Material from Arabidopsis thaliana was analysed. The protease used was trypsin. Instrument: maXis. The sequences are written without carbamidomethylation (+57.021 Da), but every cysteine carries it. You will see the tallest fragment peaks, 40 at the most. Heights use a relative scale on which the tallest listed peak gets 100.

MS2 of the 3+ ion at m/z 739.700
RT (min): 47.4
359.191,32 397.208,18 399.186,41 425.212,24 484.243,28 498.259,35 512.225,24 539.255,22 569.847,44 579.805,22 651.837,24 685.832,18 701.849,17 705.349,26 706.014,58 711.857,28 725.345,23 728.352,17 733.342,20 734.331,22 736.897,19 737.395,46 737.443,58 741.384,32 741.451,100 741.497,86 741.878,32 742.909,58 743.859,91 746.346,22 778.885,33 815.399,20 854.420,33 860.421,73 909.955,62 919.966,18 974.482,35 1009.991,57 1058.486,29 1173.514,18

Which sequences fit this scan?
TPAEVYAALKDENYNISYR, probability 99%

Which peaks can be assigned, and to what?
  397.21 internal-PAEV
  399.19 b4
  425.21 y3
  498.26 b5
  701.85 b13++
  706.01 y18+++
  778.89 y13++
  815.40 y6
  860.42 y14++
  909.96 y15++
  974.48 y16++
  1009.99 y17++
  1058.49 y8
  1173.51 y9